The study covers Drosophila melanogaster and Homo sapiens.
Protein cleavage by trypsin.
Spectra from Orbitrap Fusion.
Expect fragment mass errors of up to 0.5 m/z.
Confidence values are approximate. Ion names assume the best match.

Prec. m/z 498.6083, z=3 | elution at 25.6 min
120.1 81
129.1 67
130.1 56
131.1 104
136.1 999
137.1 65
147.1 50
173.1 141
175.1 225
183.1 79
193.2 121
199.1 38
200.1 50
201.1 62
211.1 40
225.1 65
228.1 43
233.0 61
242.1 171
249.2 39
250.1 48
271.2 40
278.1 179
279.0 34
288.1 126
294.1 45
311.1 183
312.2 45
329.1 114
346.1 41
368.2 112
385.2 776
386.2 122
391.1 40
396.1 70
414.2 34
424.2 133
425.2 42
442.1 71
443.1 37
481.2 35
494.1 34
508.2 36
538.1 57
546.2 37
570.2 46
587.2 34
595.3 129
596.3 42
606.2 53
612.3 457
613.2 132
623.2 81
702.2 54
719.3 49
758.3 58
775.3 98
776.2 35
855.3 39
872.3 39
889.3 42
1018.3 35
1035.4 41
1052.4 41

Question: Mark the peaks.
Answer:
- immonium Y, 136.1
- y1, 175.1
- y3^2+, 193.2
- b2-NH3, 225.1
- b2, 242.1
- y2, 288.1
- b3-H2O, 311.1
- b3, 329.1
- y3-NH3, 368.2
- y3, 385.2
- y3 iso1, 386.2
- a4, 414.2
- b4-H2O, 424.2
- y5-NH3 or b10-H2O^2+, 595.3
- y5, 612.3
- y5 iso1, 613.2
- b6, 719.3
- y6, 775.3
- y6 iso1, 776.2
- y8, 1052.4

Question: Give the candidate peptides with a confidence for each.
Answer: LQSIYNYNLPLR (prob. 99%)